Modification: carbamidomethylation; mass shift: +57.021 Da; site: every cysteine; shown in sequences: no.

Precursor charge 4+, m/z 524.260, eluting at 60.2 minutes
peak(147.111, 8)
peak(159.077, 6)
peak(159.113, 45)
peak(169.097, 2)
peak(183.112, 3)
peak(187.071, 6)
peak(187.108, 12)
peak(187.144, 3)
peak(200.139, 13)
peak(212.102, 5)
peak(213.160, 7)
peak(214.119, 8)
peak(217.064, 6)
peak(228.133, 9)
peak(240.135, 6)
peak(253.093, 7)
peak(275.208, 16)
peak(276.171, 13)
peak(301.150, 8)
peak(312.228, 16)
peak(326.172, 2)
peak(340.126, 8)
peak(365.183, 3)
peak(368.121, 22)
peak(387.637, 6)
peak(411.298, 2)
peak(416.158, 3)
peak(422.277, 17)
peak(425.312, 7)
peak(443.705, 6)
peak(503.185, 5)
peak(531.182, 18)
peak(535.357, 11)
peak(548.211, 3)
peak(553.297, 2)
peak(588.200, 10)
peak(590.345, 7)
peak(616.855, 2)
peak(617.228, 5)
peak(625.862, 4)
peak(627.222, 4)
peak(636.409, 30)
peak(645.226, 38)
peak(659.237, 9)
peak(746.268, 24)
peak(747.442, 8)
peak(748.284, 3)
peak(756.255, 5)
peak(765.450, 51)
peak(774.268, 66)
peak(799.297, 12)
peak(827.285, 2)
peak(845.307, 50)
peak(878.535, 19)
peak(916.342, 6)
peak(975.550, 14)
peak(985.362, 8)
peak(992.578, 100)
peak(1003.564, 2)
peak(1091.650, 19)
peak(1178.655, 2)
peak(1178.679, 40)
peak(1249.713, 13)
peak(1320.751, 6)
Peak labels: 147.111 y1; 275.208 y2; 422.277 y3; 535.357 y4; 636.409 y5; 765.450 y6; 878.535 y7; 992.578 y8; 1091.650 y9; 1178.679 y10; 1249.713 y11; 1320.751 y12; 368.121 b3; 531.182 b4; 588.200 b5; 645.226 b6; 774.268 b7; 387.637 b7^2+; 845.307 b8; 916.342 b9; 747.442 y6-H2O; 975.550 y8-NH3; 627.222 b6-H2O; 756.255 b7-H2O; 985.362 b10-H2O; 340.126 a3; 503.185 a4; 617.228 a6; 159.077 int(AS); 159.113 int(SV-CO); 169.097 int(SV-H2O); 187.071 int(GE); 187.108 int(SV); 200.139 int(NL-CO); 214.119 int(VN); 228.133 int(NL); 253.093 int(DH); 276.171 int(FK); 301.150 int(SVN); 416.158 int(DHY)
Candidate: N(+0.98)DHYGGEAASVNLETLFKK 0.98
Elemental formula: C92H140N24O32; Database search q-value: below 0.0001; Protein: Rab GDP dissociation inhibitor (SMACR_01701, A0A8S9A132); Protein's organism: Sordaria macrospora; Order not shown by the fragments: N1-H3

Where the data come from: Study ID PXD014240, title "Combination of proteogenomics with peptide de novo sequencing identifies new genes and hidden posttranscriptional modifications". The specimen is from Sordaria macrospora. Recorded for this sample: strain: R19027 (wild type); genotype: wild type; genome: PRJNA391581; material: mycelium; time: 7 days; medium: BMM liquid medium; method: trypsin digestion, pH 8. enzyme=trypsin.